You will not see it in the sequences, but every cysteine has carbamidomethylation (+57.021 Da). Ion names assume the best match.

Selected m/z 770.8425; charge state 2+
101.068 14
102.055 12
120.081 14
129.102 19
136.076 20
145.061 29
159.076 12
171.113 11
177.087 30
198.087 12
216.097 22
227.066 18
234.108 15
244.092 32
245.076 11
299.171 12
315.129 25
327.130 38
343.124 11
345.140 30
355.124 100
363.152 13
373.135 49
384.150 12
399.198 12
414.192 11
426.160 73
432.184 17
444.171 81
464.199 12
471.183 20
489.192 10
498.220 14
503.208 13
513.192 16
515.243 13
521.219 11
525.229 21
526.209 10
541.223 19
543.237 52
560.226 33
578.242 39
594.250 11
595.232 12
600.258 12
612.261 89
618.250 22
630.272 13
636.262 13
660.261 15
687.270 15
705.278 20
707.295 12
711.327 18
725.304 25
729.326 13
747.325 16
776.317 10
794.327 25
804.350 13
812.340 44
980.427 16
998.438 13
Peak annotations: y2 = 177.087, y3 = 234.108, y4 = 363.152, y5 = 464.199, y6 = 521.219, y7 = 578.242, y8 = 725.304, y9 = 812.340, y11 = 998.438, b2 = 245.076, b3 = 373.135, b4 = 444.171, b5 = 543.237, b6 = 630.272, y2-18 = 159.076, y3-18 = 216.097, y6-18 = 503.208, y7-18 = 560.226, y8-18 = 707.295, y9-18 = 794.327, y11-18 = 980.427, b2-18 = 227.066, b3-18 = 355.124, b4-18 = 426.160, b5-18 = 525.229, b5-17 = 526.209, b6-18 = 612.261, b7-18 = 711.327, a1 = 102.055, a3 = 345.140, a5 = 515.243, int(GS) = 145.061, int(AV) = 171.113, int(DQ) = 244.092, int(QAV) = 299.171, int(DQA) = 315.129, immonium F = 120.081
Top hit: EDQAVSVSFGGTEGSA
Posterior probability: 99%
Mods: none; Chemical formula: C63H97N17O28; Monoisotopic mass: 1539.6689 Da; Share of listed intensity explained: 71%; Bonds covered: 13 of 15; Precursor neutral mass: 1539.670 Da

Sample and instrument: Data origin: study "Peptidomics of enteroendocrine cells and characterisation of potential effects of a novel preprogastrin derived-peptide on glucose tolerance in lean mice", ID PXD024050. The sample is from Mus musculus. These peptides were analyzed without prior protease digestion. The instrument used was Q Exactive.